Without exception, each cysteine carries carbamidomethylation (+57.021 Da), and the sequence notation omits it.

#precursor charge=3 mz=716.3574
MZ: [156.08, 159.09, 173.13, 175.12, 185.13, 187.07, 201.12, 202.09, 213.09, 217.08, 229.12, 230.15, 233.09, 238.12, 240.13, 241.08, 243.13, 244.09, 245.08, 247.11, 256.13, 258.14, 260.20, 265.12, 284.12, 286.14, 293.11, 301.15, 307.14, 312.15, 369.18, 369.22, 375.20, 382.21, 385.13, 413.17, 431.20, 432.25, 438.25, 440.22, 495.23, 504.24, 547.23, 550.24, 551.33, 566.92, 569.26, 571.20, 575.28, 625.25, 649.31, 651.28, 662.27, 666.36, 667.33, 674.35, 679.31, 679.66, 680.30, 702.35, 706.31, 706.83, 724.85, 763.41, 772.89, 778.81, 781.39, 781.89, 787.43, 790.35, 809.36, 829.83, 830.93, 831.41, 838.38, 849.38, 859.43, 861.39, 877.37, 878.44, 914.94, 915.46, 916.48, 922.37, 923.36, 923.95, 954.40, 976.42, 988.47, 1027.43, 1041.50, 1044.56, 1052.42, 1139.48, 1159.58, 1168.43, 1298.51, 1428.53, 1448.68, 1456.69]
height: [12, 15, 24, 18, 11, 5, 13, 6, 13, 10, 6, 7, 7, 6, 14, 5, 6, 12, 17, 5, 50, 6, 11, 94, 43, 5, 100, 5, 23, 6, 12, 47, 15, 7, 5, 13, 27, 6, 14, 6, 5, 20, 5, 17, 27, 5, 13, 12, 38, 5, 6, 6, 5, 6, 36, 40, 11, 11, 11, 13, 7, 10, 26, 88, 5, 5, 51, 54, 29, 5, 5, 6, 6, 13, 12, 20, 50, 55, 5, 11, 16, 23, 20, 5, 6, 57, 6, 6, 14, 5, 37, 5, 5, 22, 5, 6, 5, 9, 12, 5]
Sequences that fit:
* [Carbamyl]-KEEGVIDSSDKEIVAEAER [very strong, 99%]
Mods: carbamylation on the N-terminus
Chemical formula: C88H147N25O37
Theoretical neutral mass: 2146.0390 Da
Precursor error: +5.3 ppm
Explained intensity: 36%
From protein: Eukaryotic translation initiation factor 5 (EIF5, P55010)
Measured neutral mass: 2146.050 Da
Fragment annotation:
y1	175.12
b2-NH3	284.12
internal EGV	286.14
b2	301.15
y3	375.20
b3-NH3	413.17
y4	504.24
b5-NH3	569.26
y5	575.28
y12^2+	667.33
y6	674.35
y13^2+	724.85
y14^2+	781.39
y14^2+ isotope	781.89
y7	787.43
y15^2+	830.93
y16^2+	859.43
y17-H2O^2+	914.94
y17-NH3^2+	915.46
y8	916.48
y17^2+	923.95
b9	988.47
y9	1044.56
y10	1159.58
y13	1448.68
b13-NH3	1456.69

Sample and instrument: The sample was prepared from Homo sapiens. Experimental condition: strain: LoVo. Enzyme used for proteolysis: trypsin. Ion dissociation was performed by HCD.